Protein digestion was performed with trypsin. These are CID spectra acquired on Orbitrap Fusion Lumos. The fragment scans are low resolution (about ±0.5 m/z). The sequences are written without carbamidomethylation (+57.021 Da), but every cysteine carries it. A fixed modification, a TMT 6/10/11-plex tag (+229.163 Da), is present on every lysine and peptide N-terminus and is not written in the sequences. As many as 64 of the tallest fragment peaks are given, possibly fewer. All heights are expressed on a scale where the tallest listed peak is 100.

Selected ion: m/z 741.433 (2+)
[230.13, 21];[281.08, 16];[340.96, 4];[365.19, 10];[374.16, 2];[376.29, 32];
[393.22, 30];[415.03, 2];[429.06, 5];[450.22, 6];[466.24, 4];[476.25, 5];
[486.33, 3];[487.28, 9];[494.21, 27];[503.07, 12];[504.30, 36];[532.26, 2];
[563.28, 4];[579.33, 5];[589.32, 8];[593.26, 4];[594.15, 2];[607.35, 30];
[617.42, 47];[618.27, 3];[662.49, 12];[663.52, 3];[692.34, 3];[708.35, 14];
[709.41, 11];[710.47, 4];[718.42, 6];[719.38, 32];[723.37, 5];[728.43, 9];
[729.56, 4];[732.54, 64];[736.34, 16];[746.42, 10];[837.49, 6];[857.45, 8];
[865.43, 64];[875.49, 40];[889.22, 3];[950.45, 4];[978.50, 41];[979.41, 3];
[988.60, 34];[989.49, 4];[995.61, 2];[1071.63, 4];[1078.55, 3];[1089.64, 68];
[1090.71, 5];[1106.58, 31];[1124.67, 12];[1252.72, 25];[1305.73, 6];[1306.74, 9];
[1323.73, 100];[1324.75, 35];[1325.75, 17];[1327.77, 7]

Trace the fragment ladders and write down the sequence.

Since the precursor at m/z 741.433 has charge 2+, its neutral mass is 1480.851 Da.

y series, C-terminal end first, starting from the mass of water plus a proton (19.018):
y1 376.29: +357.27 = K(+229.16)
y2 504.30: +128.01 = Q
y3 617.42: +113.12 = L/I
y4 746.42: +129.00 = E
y5 875.49: +129.07 = E
y6 988.60: +113.11 = L/I
y7 1089.64: +101.04 = T
From the end of the y ladder to the whole peptide (MH+): 392.22 = Y with the terminal +229.16

b ladder from the N-terminus, baseline proton = 1.007:
b1 393.22: +392.21 = Y with the terminal +229.16
b2 494.21: +100.99 = T
b3 607.35: +113.14 = L/I
b4 736.34: +128.99 = E
b5 865.43: +129.09 = E
b6 978.50: +113.07 = L/I
b7 1106.58: +128.08 = Q
Mass difference, last b ion to MH+ minus H2O: 357.27 = K(+229.16)

Result: YTLEEIQK, 1480.854 Da (calculated). Telling L from I takes more than these masses.

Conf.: 99%
Explained peaks:
y1	376.29
y2	504.30
y3	617.42
y4	746.42
y5	875.49
y6	988.60
y7	1089.64
b1	393.22
b2	494.21
b3	607.35
b4	736.34
b5	865.43
b6	978.50
b7	1106.58
y2-H2O	486.33
y2-NH3	487.28
y4-H2O	728.43
y5-H2O	857.45
y7-H2O	1071.63
b2-H2O	476.25
b3-H2O	589.32
b4-H2O	718.42
a1	365.19
a2	466.24
a3	579.33
a4	708.35
a5	837.49
a6	950.45
a7	1078.55
precursor-H2O++	732.54
y3 isotope	618.27
y4-H2O isotope	729.56
b6 isotope	979.41
y6 isotope	989.49
y7 isotope	1090.71